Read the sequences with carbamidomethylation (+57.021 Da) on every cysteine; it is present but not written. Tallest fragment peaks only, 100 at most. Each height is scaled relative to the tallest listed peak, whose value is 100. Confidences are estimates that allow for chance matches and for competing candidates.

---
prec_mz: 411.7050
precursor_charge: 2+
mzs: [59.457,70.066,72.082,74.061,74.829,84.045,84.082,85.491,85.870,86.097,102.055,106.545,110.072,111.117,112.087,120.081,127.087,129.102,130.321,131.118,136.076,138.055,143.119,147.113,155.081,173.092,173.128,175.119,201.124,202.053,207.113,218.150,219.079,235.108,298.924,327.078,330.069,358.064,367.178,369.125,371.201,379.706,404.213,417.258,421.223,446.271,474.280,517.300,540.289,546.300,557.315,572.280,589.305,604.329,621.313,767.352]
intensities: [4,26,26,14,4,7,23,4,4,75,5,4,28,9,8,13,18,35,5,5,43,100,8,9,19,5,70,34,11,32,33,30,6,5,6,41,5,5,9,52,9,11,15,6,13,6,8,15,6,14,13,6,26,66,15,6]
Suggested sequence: AM(ox)SIGEAK 99%
Mods: oxidation on M2; Chemical formula: C33H59N9O13S; Calculated monoisotopic mass: 821.3953 Da; Precursor mass error: +0.2 ppm; Bond coverage: 5 of 7; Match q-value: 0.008; Species: Pseudomonas aeruginosa; Precursor neutral mass: 821.395 Da; Order taken from the database: A1-M2, G5-E6
Peak annotations: E-H2O immonium 84.045; K-NH3 immonium 84.082; L/I immonium 86.097; E immonium 102.055; y1-H2O 129.102; y1 147.113; b2-CH4SO 155.081; y2-NH3 201.124; y2 218.150; b2 219.079; y7-H2O++ 367.178; precursor-CH4SO++ 379.706; y4 404.213; y5 517.300; y6 604.329

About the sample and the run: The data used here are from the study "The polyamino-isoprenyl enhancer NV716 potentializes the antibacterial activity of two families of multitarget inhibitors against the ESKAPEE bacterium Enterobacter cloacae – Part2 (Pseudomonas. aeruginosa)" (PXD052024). Origin (species): Pseudomonas aeruginosa BWHPSA046. Recorded for this sample: strain: PAO1; material: total cell lysate; extract: streptavidin enrichment of desthiobiotin-clicked proteins. The digest was prepared with trypsin. MS instrument: Q Exactive Plus. The peak lists were processed by MaxQuant, which moves fragments of known charge to their 1+ m/z.